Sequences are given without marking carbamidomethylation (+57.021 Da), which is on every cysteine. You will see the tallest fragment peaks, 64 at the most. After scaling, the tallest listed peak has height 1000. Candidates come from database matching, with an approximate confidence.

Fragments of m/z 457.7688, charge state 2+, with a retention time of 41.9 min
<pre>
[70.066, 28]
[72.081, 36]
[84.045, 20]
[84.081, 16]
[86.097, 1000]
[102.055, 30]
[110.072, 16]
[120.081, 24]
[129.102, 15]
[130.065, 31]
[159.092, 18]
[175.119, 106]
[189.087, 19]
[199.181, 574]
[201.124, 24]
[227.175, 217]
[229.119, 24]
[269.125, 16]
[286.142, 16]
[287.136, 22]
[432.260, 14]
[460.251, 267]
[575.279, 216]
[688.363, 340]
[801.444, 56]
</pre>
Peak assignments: 72.081 Imm-V, 84.045 Imm-E-H2O, 86.097 Imm-L/I, 102.055 Imm-E, 175.119 y1, 199.181 a2, 201.124 internal ID-CO, 227.175 b2, 229.119 internal ID, 286.142 internal IDG, 287.136 y2-NH3, 460.251 y4, 575.279 y5, 688.363 y6, 801.444 y7
Best match: LLIDGVER
Confidence: 50%
Alternatives: LLLDGVER (prob. 50%)

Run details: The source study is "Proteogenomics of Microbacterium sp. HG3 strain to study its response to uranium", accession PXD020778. The sample was prepared from Microbacterium sp. The digesting enzyme was trypsin. The mass spectrometer used for acquisition was Q Exactive HF.